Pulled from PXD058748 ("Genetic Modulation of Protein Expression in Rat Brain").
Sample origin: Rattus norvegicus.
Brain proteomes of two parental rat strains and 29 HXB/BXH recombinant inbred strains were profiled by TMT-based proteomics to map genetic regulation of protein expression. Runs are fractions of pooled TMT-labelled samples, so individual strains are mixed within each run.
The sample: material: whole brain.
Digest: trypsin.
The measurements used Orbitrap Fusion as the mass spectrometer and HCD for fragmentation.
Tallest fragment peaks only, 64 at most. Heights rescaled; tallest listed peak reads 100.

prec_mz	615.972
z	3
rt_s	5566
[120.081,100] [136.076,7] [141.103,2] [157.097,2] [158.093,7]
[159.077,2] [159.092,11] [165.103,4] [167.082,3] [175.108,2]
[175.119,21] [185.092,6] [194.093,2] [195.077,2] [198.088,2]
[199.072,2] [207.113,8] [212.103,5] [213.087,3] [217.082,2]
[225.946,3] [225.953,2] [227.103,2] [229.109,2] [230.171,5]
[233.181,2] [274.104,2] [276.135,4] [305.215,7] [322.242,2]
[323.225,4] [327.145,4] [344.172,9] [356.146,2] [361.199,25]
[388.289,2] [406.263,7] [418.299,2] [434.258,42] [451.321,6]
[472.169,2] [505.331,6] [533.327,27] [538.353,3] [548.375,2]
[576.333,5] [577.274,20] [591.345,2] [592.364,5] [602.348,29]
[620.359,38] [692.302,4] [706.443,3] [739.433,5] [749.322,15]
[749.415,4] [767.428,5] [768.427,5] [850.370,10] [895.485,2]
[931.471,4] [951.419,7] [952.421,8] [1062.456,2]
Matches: {"[+304.2071]-EVSFQTTGDSEWR": "firm"}
Modified residues: a TMTpro tag on the N-terminus
Matched intensity: 77%
Bond coverage: 11 of 12
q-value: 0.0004
Source protein: Complement component 1 Q subcomponent-binding protein, mitochondrial (C1qbp, O35796)
Organism: Rattus norvegicus
Observed mass: 1844.894 Da
Peak assignments: y1+ +R at 175.119; y2+ +W at 361.199; y4+ +SE at 577.274; y5+ +D at 692.302; y6+ +G at 749.322; y7+ +T at 850.370; y8+ +T at 951.419; b1+ +[+304.2071]-E at 434.258; b2+ +V at 533.327; b3+ +S at 620.359; b4+ +F at 767.428; b5+ +Q at 895.485; y1-NH3+ at 158.093; y2-NH3+ at 344.172; y9-NH3+ at 1062.456; b3-H2O+ at 602.348; b4-H2O+ at 749.415; a1+ at 406.263; a2+ at 505.331; a3+ at 592.364; a4+ at 739.433; int. TG at 159.077; int. SE-H2O at 199.072; int. SE at 217.082; int. TGD at 274.104; int. FQ at 276.135; F immonium at 120.081; W immonium at 159.092; intact tag at 305.215